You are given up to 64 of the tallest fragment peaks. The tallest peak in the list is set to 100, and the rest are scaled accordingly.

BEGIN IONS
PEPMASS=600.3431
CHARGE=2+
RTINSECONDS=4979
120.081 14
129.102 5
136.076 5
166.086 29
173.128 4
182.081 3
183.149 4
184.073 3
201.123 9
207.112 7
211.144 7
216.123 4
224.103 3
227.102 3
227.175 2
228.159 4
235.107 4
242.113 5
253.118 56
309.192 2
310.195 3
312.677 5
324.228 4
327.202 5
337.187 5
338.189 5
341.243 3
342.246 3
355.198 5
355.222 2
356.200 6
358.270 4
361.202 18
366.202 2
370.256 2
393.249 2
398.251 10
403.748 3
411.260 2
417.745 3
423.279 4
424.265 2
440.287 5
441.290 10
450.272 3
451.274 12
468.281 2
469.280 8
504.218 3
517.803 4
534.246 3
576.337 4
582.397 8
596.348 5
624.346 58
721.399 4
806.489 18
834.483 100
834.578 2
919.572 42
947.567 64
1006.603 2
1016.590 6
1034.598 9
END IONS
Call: RQLPEPLISF
Match confidence: near certain, 99%
Alternative assignments: none close
Modified residues: none; Calculated monoisotopic mass: 1198.6710 Da; Intensity explained: 77%; Protein: Rho GTPase-activating protein 45 (ARHGAP45, Q92619); Residues: 838-847; Taxon: Homo sapiens; Precursor neutral mass: 1198.672 Da
Peaks accounted for: {"imm. F": 120.081, "y(1)": 166.086, "internal IS-CO": 173.128, "internal LP-CO": 183.149, "internal IS": 201.123, "internal LP": 211.144, "internal PE": 227.102, "internal LI": 227.175, "y(2)-H2O": 235.107, "y(2)": 253.118, "b(5) 2+": 312.677, "internal PLI": 324.228, "b(6) 2+": 361.202, "y(3)": 366.202, "a(3)": 370.256, "b(3)": 398.251, "internal PLIS": 411.260, "b(7) 2+": 417.745, "b(9) 2+": 517.803, "y(5)": 576.337, "a(5)": 596.348, "b(5)": 624.346, "b(6)": 721.399, "a(7)": 806.489, "b(7)": 834.483, "a(8)": 919.572, "b(8)": 947.567, "a(9)": 1006.603, "b(9)-H2O": 1016.590, "b(9)": 1034.598}

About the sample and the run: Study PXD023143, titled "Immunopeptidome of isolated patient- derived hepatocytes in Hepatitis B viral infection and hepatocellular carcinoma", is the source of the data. Sample: Homo sapiens. Recorded for this sample: extract: HLA-I bound peptides (immunoprecipitation). There was no protease digestion in this experiment. The instrument was Orbitrap Fusion Lumos, and the fragmentation method was HCD.